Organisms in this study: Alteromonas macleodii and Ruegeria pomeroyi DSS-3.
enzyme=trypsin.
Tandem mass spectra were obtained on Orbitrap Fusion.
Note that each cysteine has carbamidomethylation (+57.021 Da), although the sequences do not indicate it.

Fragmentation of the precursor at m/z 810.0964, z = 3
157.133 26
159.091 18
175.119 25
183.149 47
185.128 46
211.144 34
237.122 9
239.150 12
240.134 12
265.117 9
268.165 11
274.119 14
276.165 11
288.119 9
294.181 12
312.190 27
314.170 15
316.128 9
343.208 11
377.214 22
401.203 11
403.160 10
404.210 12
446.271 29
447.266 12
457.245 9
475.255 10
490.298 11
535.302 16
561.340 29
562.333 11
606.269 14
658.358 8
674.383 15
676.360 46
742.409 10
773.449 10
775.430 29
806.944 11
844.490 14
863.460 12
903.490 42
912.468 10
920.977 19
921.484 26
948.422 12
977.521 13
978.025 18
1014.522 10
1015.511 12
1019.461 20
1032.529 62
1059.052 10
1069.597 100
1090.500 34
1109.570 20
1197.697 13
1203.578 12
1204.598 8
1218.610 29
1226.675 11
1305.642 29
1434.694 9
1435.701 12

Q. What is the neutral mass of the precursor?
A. The m/z less the proton mass (1.00728), all multiplied by 3, is 2427.267 Da.

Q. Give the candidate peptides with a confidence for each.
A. PLTYLDNGASAQKPQAVIDAVTR [firm]

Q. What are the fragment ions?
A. 175.12 y1 | 183.15 a2 | 211.14 b2 | 276.17 y2 | 294.18 b3-H2O | 312.19 b3 | 446.27 y4 | 457.25 b4-H2O | 475.26 b4 | 535.30 y10 2+ | 674.38 y6 | 742.41 y14 2+ | 773.45 y7 | 844.49 y8 | 863.46 y17 2+ | 912.47 y18-NH3 2+ | 920.98 y18 2+ | 921.48 y18 2+ isotope | 977.52 y19 2+ | 978.03 y19 2+ isotope | 1059.05 y20 2+ | 1069.60 y10 | 1109.57 y21 2+ | 1197.70 y11

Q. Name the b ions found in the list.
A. b2, b3 and b4.

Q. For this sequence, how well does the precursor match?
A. The expected m/z is 810.0992, making the error -3.5 ppm.